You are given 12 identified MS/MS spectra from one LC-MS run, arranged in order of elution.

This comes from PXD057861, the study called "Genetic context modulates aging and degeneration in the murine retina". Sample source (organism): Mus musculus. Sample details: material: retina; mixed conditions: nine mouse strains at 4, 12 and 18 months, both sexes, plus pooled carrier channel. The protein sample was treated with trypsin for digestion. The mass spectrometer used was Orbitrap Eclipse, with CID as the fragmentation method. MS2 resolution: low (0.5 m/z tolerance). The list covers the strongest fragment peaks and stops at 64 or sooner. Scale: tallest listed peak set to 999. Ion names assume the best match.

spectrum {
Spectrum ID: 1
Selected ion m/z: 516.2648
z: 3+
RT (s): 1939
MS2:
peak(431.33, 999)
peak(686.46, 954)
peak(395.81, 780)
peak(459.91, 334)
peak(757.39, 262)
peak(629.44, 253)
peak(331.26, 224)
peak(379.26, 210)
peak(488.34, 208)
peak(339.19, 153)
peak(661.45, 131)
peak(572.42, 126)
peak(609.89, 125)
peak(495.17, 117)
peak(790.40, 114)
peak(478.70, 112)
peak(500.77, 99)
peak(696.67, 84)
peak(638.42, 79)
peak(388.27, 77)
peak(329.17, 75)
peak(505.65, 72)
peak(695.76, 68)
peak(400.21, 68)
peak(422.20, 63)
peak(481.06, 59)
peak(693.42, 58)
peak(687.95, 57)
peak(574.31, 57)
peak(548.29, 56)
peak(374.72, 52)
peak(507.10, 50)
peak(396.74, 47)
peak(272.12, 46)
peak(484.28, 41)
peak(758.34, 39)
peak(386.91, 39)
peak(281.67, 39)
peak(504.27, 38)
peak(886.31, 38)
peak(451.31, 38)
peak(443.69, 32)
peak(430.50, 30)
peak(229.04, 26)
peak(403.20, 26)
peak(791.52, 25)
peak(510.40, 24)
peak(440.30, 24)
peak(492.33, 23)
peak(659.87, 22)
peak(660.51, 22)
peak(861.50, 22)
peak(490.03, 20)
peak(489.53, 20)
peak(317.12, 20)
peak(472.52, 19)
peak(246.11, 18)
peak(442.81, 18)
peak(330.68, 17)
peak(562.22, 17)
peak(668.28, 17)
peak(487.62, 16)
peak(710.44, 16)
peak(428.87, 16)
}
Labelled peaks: 431.33 [b5(2+)] | 686.46 [y8] | 395.81 [b4(2+)] | 459.91 [b6(2+)] | 757.39 [y9] | 629.44 [y7] | 331.26 [b3(2+)] | 379.26 [y9(2+)] | 488.34 [b7(2+)] | 661.45 [b3] | 572.42 [y6] | 609.89 [b10(2+)] | 790.40 [b4] | 478.70 [y12(3+)] | 638.42 [b11(2+)] | 329.17 [y3] | 400.21 [y4] | 574.31 [b9(2+)] | 272.12 [y2] | 758.34 [y9+i] | 886.31 [y10] | 229.04 [b2] | 791.52 [b4+i] | 659.87 [y11(2+)] | 861.50 [b5]
Best candidate: [+42.0106]-ADK[+304.2071]EAGGGDAGPR
Confidence: firm, 99%
Alternative assignments: none found
Bonds covered: 10 of 12 | Source protein: Heat shock 70 kDa protein 12A (Hspa12a, Q8K0U4) | Location: 2-14

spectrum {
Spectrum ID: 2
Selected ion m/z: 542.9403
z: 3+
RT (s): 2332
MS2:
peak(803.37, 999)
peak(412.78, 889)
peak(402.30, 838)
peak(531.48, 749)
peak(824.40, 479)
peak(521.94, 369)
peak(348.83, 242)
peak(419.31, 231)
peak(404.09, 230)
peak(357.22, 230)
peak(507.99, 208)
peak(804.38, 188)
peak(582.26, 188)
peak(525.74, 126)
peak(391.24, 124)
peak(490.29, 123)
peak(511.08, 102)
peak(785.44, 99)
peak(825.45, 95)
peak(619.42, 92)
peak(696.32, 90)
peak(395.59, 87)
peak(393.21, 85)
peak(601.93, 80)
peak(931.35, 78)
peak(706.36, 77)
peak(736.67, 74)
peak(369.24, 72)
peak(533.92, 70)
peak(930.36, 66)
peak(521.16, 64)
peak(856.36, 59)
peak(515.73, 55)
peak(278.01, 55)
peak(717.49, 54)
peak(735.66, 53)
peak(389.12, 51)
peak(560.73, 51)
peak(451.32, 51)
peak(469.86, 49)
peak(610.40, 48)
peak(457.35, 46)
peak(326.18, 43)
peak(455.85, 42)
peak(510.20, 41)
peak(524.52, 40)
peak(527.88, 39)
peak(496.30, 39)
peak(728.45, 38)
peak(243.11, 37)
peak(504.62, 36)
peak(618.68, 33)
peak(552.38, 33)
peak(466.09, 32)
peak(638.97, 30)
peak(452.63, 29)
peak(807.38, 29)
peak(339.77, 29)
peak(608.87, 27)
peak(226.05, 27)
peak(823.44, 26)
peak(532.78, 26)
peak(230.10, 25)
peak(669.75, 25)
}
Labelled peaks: 803.37 [y7] | 412.78 [b4(2+)] | 402.30 [y7(2+)] | 824.40 [b4] | 348.83 [b3(2+)] | 419.31 [b1] | 804.38 [y7+i] | 582.26 [b2] | 391.24 [y3 or a1] | 490.29 [y4] | 825.45 [b4+i] | 696.32 [b3] | 393.21 [y7-18(2+)] | 931.35 [y8] | 706.36 [y6] | 807.38 [b4-17]
Best candidate: [+304.2071]-NYNQPSEVTDR
Confidence: firm, 99%
Alternative assignments: none found
Bonds covered: 6 of 10 | Source protein: CaM kinase-like vesicle-associated protein (Camkv, Q3UHL1) | Location: 13-23

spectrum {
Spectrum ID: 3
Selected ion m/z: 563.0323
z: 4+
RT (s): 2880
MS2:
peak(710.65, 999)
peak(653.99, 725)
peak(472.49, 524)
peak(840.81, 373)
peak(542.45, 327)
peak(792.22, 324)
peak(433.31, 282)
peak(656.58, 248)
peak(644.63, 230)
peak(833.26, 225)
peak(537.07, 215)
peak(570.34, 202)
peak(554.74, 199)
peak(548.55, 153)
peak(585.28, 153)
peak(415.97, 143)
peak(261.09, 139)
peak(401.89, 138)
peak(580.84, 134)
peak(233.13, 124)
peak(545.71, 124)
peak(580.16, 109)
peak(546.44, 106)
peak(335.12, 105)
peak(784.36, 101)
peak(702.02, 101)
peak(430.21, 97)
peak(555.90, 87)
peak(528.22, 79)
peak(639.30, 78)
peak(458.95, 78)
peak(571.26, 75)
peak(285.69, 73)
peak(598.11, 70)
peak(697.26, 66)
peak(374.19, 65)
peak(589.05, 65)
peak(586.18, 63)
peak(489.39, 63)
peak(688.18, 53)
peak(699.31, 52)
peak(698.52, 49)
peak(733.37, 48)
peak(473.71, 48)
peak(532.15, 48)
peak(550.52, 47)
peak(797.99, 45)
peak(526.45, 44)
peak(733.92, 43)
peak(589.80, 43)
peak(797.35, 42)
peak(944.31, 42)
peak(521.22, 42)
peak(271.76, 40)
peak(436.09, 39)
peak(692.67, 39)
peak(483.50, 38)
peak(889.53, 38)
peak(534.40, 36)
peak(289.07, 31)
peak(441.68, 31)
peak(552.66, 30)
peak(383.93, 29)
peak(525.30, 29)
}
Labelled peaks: 710.65 [y11(2+)] | 653.99 [y10(2+)] | 472.49 [b5(2+) or y7(2+)] | 840.81 [y13(2+)] | 542.45 [a2] | 792.22 [y12(2+)] | 433.31 [b1] | 833.26 [b11(2+)] | 570.34 [b2] | 585.28 [y4] | 415.97 [b4(2+)] | 580.16 [y9(2+) or b7-18(2+)] | 335.12 [y2] | 784.36 [y6] | 285.69 [b2(2+)] | 586.18 [y4+i] | 733.37 [b9(2+)] | 797.35 [b10(2+)] | 889.53 [b12(2+)]
Best candidate: [+304.2071]-QHPYLFSQC[+57.0215]QAIHC[+57.0215]R
Confidence: firm, 99%
Alternative assignments: none found
Bonds covered: 10 of 14 | Source protein: Leukotriene A-4 hydrolase (Lta4h, P24527) | Location: 128-142

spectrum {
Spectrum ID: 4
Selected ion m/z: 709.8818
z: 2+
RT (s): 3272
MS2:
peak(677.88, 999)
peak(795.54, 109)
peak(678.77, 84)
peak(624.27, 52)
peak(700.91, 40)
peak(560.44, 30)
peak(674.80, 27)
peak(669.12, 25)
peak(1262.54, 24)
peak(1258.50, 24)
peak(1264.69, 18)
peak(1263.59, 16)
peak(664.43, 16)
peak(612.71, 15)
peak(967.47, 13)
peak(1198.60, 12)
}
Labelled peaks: 795.54 [y6] | 624.27 [b3] | 700.91 [prec-18(2+)]
Best candidate: [+304.2071]-M[+15.9949]GDHLWIAR
Confidence: good, 90%
Alternative assignments: none found
Bonds covered: 1 of 8 | Source protein: Glutamine synthetase (Glul, P15105) | Location: 214-222

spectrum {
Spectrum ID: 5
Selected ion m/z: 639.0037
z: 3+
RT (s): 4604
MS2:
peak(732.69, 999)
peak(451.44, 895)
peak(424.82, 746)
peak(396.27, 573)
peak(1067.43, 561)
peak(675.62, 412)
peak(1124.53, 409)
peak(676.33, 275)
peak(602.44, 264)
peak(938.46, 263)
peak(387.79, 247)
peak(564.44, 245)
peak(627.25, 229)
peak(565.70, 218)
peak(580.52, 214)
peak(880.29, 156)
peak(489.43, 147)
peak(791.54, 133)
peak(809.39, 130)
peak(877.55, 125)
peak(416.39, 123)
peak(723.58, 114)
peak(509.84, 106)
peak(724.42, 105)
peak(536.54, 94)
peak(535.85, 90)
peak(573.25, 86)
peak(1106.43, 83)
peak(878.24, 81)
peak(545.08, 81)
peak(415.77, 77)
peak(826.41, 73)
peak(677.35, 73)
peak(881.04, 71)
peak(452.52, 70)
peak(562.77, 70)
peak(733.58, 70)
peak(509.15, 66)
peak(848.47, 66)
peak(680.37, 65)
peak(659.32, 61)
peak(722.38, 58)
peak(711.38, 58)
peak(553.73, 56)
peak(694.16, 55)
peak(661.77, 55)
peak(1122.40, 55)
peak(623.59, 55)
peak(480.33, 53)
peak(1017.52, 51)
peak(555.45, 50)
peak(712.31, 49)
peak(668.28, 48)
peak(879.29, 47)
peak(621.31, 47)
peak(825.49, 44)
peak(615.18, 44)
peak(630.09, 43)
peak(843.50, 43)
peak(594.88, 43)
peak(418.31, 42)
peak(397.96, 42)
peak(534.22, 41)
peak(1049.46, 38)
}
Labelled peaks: 732.69 [b10(2+)] | 451.44 [y1] | 424.82 [y5(2+)] | 396.27 [y4(2+)] | 1067.43 [b6] | 675.62 [y9(2+)] | 1124.53 [b7] | 602.44 [b8-18(2+)] | 938.46 [b5] | 580.52 [y2] | 489.43 [y6(2+)] | 791.54 [y4] | 809.39 [b4] | 1106.43 [y7 or b7-18] | 452.52 [y1+i] | 562.77 [b7(2+)] | 848.47 [y5] | 680.37 [b3] | 418.31 [b1]
Best candidate: [+304.2071]-LFDEEEGPNEK[+304.2071]
Confidence: firm, 99%
Alternative assignments: none found
Bonds covered: 9 of 10 | Source protein: 17S U2 SnRNP complex component HTATSF1 (Htatsf1, Q8BGC0) | Location: 709-719

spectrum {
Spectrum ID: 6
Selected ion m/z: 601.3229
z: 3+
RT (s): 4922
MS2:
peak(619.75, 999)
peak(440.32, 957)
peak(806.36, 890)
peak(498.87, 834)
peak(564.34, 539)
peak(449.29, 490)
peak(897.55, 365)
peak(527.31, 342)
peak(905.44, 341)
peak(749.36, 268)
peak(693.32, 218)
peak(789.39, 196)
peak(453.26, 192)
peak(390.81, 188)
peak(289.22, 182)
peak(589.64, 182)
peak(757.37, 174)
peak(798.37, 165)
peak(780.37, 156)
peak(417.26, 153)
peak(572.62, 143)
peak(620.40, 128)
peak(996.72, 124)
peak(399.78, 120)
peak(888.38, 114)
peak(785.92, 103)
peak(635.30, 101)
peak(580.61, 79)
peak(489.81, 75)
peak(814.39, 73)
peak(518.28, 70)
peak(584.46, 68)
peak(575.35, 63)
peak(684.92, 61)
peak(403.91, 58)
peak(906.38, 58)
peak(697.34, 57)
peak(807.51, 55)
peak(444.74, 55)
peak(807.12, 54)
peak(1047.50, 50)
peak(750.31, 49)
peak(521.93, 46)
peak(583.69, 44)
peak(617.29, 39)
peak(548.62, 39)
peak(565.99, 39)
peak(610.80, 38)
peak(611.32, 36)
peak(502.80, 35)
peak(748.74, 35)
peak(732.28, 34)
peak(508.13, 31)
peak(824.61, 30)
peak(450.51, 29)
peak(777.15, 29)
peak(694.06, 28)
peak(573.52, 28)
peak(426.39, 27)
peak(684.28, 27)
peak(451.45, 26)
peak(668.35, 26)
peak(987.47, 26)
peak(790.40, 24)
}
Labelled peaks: 619.75 [b10(2+)] | 806.36 [y8] | 498.87 [b7(2+)] | 564.34 [y5] | 449.29 [b6(2+)] | 897.55 [b6] | 527.31 [b8(2+)] | 905.44 [y9] | 749.36 [y7] | 693.32 [b11(2+)] | 789.39 [y8-17] | 453.26 [y9(2+)] | 289.22 [y3] | 757.37 [b12(2+)] | 798.37 [b5] | 780.37 [b5-18] | 417.26 [y4] | 996.72 [b7] | 399.78 [b5(2+)] | 785.92 [b13(2+)] | 635.30 [y6] | 584.46 [b9(2+)] | 403.91 [y8(2+)] | 906.38 [y9+i] | 697.34 [b4] | 750.31 [y7+i] | 502.80 [y10(2+)] | 790.40 [y8-17+i]
Best candidate: [+304.2071]-FSSATVVGNAFQGGR
Confidence: firm, 99%
Alternative assignments: none found
Bonds covered: 10 of 14 | Source protein: Grifin (Grifin, Q9D1U0) | Location: 51-65

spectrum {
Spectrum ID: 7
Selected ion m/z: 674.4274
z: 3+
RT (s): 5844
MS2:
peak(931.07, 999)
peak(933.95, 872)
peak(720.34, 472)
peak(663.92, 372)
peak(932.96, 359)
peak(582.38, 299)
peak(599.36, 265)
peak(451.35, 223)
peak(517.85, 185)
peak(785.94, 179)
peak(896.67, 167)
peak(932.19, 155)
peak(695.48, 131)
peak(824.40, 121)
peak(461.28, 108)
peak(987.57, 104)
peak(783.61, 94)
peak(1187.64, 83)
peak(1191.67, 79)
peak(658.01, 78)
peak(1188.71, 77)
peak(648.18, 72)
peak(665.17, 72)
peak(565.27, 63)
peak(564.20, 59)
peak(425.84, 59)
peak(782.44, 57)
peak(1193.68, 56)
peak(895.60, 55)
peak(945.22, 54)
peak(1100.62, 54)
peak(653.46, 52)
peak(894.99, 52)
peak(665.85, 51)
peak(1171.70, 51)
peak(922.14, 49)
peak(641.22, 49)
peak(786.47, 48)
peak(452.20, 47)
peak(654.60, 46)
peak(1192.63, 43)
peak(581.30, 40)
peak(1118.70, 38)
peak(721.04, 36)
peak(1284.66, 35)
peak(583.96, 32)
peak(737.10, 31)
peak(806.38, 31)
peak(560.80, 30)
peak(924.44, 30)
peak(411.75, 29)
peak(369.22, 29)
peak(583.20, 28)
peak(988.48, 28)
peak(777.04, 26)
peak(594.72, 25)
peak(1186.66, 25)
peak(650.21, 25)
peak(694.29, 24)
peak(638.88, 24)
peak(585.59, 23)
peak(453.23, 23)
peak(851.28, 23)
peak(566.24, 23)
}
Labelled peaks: 720.34 [b7(2+)] | 663.92 [b6(2+)] | 582.38 [y2] | 599.36 [b5(2+)] | 451.35 [y1] | 517.85 [b4(2+)] | 785.94 [b8(2+)] | 695.48 [y3] | 824.40 [y4] | 461.28 [b3(2+)] | 987.57 [y5] | 425.84 [b2(2+)] | 1100.62 [y6] | 1171.70 [y7] | 452.20 [y1+i] | 583.20 [y2+i] | 988.48 [y5+i]
Best candidate: [+304.2071]-K[+304.2071]IALYELMK[+304.2071]
Confidence: firm, 99%
Alternative assignments: none found
Bonds covered: 7 of 8 | Source protein: CLIP-associating protein 2 (Clasp2, Q8BRT1) | Location: 1070-1078

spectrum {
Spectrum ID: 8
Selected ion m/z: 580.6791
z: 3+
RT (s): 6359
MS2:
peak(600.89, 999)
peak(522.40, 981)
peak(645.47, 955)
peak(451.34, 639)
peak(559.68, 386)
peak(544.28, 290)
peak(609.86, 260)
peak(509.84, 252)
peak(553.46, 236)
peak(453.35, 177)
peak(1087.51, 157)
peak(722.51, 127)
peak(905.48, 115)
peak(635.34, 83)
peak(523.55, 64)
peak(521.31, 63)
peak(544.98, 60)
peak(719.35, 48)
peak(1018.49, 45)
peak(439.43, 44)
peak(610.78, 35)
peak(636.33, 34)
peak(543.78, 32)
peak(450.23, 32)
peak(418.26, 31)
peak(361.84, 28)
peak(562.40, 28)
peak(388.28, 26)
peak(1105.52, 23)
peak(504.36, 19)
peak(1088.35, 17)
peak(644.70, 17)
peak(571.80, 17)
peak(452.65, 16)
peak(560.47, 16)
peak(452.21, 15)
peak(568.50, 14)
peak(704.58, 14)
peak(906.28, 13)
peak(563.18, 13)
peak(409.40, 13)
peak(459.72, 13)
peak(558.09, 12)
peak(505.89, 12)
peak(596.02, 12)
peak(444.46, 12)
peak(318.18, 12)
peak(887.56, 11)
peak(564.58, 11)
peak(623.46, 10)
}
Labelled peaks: 600.89 [b8-18(2+)] | 522.40 [y2] | 645.47 [b9(2+)] | 451.34 [y1] | 544.28 [b7-18(2+)] | 609.86 [b8(2+)] | 509.84 [b6(2+)] | 553.46 [b7(2+)] | 453.35 [b5(2+)] | 1087.51 [b7-18] | 722.51 [y4] | 905.48 [b5] | 635.34 [y3] | 523.55 [y2+i] | 719.35 [b4] | 1018.49 [b6] | 418.26 [y5(2+)] | 361.84 [y4(2+)] | 1105.52 [b7] | 1088.35 [b7-18+i] | 452.21 [y1+i] | 906.28 [b5+i]
Best candidate: [+304.2071]-VEEGWLSLAK[+304.2071]
Confidence: firm, 99%
Alternative assignments: none found
Bonds covered: 6 of 9 | Source protein: Vacuolar ATPase assembly protein VMA22 (Vma22, Q8VE99) | Location: 35-44

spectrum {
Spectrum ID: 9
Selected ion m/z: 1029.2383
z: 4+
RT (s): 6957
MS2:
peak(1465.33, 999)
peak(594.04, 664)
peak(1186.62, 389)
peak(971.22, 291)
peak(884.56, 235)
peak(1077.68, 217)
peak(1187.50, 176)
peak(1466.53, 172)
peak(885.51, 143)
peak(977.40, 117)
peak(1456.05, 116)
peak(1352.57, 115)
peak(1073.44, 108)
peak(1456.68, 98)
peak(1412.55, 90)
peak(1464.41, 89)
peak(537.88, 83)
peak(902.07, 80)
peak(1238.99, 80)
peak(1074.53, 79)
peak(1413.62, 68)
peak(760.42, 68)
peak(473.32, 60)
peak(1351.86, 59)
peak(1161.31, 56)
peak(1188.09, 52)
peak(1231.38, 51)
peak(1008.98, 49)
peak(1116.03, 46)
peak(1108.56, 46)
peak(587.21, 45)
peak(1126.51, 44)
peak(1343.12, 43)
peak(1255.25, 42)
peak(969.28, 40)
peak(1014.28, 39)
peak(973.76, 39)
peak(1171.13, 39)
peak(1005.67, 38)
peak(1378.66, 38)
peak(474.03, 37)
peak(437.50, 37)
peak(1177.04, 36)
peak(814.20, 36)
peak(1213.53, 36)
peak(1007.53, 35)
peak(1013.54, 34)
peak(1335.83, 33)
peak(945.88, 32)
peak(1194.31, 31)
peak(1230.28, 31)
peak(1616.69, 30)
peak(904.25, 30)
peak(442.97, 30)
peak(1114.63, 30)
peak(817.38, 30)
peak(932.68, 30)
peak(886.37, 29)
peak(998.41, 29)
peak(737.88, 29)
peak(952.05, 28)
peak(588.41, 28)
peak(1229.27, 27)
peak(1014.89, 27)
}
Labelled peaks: 594.04 [b9(2+)] | 1186.62 [b9] | 884.56 [y7] | 1077.68 [b19(2+)] | 1187.50 [b9+i] | 885.51 [y7+i] | 1073.44 [b8] | 1464.41 [y28(2+)] | 902.07 [y16(2+)] | 1074.53 [b8+i] | 760.42 [b4] | 1351.86 [y26(2+)] | 1013.54 [y8] | 442.97 [y7(2+)] | 1114.63 [y9] | 817.38 [b5]
Best candidate: [+304.2071]-DPDQGGAQIPEPC[+57.0215]GTGDPGSAEASGTQDTEPSLWLLR
Confidence: good, 90%
Alternative assignments: none found
Bonds covered: 10 of 36 | Source protein: Cyclic nucleotide-gated channel beta-1 (Cngb1, E1AZ71) | Location: 164-200

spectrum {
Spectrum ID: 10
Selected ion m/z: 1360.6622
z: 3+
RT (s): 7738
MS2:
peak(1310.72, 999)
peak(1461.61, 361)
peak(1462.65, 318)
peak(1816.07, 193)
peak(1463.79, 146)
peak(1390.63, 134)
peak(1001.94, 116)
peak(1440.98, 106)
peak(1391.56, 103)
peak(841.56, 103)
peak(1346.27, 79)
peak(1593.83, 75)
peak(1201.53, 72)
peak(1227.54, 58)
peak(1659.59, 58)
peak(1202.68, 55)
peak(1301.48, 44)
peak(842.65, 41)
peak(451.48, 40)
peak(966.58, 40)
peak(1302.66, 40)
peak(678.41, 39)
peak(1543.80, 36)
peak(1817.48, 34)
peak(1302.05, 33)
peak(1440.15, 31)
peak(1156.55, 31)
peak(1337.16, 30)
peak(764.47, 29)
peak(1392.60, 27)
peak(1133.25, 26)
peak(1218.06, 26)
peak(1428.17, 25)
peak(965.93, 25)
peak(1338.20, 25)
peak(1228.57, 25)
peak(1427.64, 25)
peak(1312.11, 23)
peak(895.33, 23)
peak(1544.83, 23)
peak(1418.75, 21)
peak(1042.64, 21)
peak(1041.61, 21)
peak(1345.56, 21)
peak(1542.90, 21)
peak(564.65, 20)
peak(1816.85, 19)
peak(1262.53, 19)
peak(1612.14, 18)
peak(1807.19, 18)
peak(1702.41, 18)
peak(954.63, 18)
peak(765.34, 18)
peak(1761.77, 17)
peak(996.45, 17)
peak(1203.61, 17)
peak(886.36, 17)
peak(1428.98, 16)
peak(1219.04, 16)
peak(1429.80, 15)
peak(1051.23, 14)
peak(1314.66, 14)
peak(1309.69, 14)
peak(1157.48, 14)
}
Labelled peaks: 1461.61 [b10] | 1390.63 [b9] | 1001.94 [y15(2+)] | 1391.56 [b9+i] | 841.56 [y4] | 1201.53 [y7] | 1227.54 [b8] | 1202.68 [y7+i] | 842.65 [y4+i] | 678.41 [y3] | 1543.80 [y10] | 1440.15 [b24(2+)] | 1156.55 [b7] | 764.47 [b4] | 1218.06 [y19(2+)] | 965.93 [y14(2+)] | 1228.57 [b8+i] | 1427.64 [y23(2+)] | 895.33 [b5] | 1544.83 [y10+i] | 1041.61 [y6] | 1345.56 [y22(2+)] | 1542.90 [y25(2+)] | 765.34 [b4+i] | 996.45 [b6] | 1157.48 [b7+i]
Best candidate: [+304.2071]-SSWVMTC[+57.0215]AYAPSGNYVAC[+57.0215]GGLDNIC[+57.0215]SIYNLK[+304.2071]
Confidence: firm, 99%
Alternative assignments: none found
Bonds covered: 15 of 30

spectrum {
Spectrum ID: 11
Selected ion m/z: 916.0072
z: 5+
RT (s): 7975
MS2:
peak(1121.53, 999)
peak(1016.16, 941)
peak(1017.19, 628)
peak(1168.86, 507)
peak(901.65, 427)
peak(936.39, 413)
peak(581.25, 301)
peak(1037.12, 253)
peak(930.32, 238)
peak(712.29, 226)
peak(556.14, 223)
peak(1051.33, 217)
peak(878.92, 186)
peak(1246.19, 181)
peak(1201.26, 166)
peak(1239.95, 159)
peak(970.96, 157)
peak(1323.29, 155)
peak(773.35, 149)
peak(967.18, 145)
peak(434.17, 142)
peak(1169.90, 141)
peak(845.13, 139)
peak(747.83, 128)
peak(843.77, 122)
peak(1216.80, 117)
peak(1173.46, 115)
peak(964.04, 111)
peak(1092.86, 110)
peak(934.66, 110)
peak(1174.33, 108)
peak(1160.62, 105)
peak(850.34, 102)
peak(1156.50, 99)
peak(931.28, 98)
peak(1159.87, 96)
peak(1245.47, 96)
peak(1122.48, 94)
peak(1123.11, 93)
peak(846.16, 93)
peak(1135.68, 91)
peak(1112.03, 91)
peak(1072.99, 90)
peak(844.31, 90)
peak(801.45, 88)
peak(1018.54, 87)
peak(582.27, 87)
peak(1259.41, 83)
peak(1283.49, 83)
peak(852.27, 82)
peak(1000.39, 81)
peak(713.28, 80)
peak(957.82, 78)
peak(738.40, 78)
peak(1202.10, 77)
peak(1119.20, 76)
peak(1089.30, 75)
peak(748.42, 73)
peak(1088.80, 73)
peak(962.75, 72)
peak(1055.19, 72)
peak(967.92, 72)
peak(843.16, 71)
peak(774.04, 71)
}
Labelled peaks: 1121.53 [b17(2+)] | 1016.16 [b15(2+)] | 1168.86 [y20(2+)] | 936.39 [b14(2+)] | 581.25 [y5] | 930.32 [y8] | 712.29 [y6] | 1201.26 [b18(2+)] | 773.35 [b11(2+)] | 434.17 [y4] | 1173.46 [y10] | 850.34 [b5] | 1156.50 [y10-17 or y30(3+)] | 931.28 [y8+i] | 582.27 [y5+i] | 1283.49 [y11-18] | 713.28 [y6+i]
Best candidate: [+304.2071]-EGVMEFLLANHPLDC[+57.0215]PIC[+57.0215]DQGGEC[+57.0215]DLQDQSMMFGSDR
Confidence: good, 90%
Alternative assignments: none found
Bonds covered: 11 of 36 | Source protein: NADH-ubiquinone oxidoreductase 75 kDa subunit, mitochondrial (Ndufs1, Q91VD9) | Location: 114-150

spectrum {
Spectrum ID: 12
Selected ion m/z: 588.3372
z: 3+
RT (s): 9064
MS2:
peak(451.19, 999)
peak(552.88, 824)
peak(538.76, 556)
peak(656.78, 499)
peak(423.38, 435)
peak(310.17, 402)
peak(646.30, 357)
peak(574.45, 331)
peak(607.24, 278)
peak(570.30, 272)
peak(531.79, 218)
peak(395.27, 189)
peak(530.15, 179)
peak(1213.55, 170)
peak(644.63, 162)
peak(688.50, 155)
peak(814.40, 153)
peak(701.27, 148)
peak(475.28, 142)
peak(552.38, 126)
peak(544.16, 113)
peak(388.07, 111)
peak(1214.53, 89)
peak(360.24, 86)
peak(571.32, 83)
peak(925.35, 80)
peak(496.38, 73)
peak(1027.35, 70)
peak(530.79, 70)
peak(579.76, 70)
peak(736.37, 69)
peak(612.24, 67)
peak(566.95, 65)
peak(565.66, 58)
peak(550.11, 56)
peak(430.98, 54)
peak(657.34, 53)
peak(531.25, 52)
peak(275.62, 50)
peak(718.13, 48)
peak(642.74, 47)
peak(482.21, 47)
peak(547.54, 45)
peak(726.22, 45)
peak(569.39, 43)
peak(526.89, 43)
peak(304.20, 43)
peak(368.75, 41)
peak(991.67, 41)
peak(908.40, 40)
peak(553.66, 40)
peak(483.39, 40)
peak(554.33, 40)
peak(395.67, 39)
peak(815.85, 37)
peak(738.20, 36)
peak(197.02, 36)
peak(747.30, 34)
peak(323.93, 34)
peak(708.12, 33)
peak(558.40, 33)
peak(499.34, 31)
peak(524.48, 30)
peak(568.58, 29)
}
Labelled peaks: 451.19 [y1] | 656.78 [b12(2+)] | 607.24 [y3 or b11(2+)] | 531.79 [y7(2+)] | 1213.55 [b11] | 644.63 [y9(2+)] | 688.50 [y10(2+)] | 814.40 [b7] | 701.27 [b6] | 475.28 [y6(2+)] | 388.07 [b3] | 1214.53 [b11+i] | 1027.35 [b9] | 736.37 [y4] | 275.62 [y2(2+)] | 304.20 [y3(2+)] | 368.75 [y4(2+)]
Best candidate: [+42.0106]-MDVSLLLNVEGVK[+304.2071]
Confidence: firm, 99%
Alternative assignments: none found
Bonds covered: 8 of 12 | Source protein: Aryl-hydrocarbon-interacting protein-like 1 (Aipl1, Q924K1) | Location: 1-13